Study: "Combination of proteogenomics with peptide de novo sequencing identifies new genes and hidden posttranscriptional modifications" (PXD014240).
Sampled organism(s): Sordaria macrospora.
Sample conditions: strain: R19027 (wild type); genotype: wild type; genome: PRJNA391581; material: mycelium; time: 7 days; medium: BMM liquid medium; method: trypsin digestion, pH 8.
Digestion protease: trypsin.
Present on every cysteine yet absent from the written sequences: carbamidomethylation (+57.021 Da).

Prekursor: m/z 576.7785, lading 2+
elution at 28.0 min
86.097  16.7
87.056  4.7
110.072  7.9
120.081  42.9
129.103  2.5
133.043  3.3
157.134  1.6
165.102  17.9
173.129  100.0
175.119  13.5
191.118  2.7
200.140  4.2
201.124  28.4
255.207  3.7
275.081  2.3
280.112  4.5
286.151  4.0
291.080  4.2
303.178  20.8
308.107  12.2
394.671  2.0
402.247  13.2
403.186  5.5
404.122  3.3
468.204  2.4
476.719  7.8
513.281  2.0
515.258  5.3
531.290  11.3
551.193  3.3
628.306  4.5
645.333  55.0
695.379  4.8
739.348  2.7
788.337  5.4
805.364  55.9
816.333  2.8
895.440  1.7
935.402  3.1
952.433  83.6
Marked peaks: 175.12 -> y1 +R | 303.18 -> y2 +Q | 402.25 -> y3 +V | 531.29 -> y4 +E | 645.33 -> y5 +N | 805.36 -> y6 +C | 403.19 -> y6^2 | 952.43 -> y7 +F | 476.72 -> y7^2 | 201.12 -> b2 +SI | 286.15 -> y2-NH3 | 513.28 -> y4-H2O | 628.31 -> y5-NH3 | 788.34 -> y6-NH3 | 394.67 -> y6-NH3^2 | 935.40 -> y7-NH3 | 468.20 -> y7-NH3^2 | 173.13 -> a2 | 275.08 -> internal CN | 280.11 -> internal FC-CO | 308.11 -> internal FC | 404.12 -> internal CNE | 551.19 -> internal FCNE | 86.10 -> immonium L/I | 87.06 -> immonium N | 120.08 -> immonium F | 133.04 -> immonium C(cam)
Call: SIFCNEVQR
Chance of being right: 0.99
Modified residues: only the fixed ones | Matched intensity: 89% | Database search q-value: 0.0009 | Taxon: Sordaria macrospora | Stretches of unproven order: S1-I2